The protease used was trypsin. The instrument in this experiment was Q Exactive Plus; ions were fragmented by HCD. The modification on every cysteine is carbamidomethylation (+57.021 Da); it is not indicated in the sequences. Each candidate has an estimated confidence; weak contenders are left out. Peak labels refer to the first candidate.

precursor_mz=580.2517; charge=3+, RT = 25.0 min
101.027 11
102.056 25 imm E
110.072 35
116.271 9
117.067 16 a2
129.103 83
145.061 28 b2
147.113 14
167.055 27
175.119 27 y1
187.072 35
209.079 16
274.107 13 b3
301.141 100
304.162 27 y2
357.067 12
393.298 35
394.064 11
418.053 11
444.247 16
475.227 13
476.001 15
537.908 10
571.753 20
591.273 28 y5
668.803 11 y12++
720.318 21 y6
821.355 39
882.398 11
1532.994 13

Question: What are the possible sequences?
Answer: SGEENSGEKTESAEER - near certain, 99%

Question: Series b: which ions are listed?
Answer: b2 and b3.

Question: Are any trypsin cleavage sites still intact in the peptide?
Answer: The sequence shows 1: after K9.